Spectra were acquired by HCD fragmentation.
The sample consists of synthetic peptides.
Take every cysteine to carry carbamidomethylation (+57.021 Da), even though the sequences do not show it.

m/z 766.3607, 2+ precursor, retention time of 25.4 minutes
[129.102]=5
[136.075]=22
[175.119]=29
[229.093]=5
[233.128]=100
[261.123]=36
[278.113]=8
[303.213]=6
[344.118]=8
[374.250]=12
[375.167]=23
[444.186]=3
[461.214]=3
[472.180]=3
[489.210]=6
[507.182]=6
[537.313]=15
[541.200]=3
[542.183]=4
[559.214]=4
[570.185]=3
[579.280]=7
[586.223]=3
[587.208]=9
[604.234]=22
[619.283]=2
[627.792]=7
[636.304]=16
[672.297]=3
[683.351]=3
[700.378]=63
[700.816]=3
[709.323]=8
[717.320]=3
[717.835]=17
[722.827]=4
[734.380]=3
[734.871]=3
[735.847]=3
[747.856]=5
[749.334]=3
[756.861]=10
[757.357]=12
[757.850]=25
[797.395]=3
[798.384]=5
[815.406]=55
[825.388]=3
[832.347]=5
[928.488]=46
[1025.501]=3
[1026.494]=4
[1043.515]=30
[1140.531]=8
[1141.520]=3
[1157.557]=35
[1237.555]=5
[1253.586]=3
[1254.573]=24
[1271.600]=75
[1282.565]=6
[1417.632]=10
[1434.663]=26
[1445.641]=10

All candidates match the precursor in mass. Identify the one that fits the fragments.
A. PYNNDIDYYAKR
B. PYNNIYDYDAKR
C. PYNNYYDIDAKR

It's A: PYNNDIDYYAKR. Matched b and y ions per candidate: 20 for A, 13 for B and 13 for C.

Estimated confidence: 99%
What each peak is: 136.08 (Y immonium) | 175.12 (y1) | 229.09 (internal NN) | 233.13 (a2) | 261.12 (b2) | 278.11 (internal YN) | 303.21 (y2) | 344.12 (internal NND) | 374.25 (y3) | 375.17 (b3) | 461.21 (a4) | 472.18 (b4-NH3) | 489.21 (b4) | 507.18 (internal YNND) | 537.31 (y4) | 579.28 (y9++) | 586.22 (b5-H2O) | 587.21 (b5-NH3) | 604.23 (b5) | 627.79 (y10-NH3++) | 636.30 (y10++) | 683.35 (y5-NH3) | 700.38 (y5) | 709.32 (y11-NH3++) | 717.32 (b6) | 717.84 (y11++) | 757.36 (p-H2O++) | 757.85 (p-NH3++) | 797.40 (y6-H2O) | 798.38 (y6-NH3) | 815.41 (y6) | 832.35 (b7) | 928.49 (y7) | 1025.50 (y8-H2O) | 1026.49 (y8-NH3) | 1043.52 (y8) | 1140.53 (y9-NH3) | 1157.56 (y9) | 1253.59 (y10-H2O) | 1254.57 (y10-NH3) | 1271.60 (y10) | 1417.63 (y11-NH3) | 1434.66 (y11)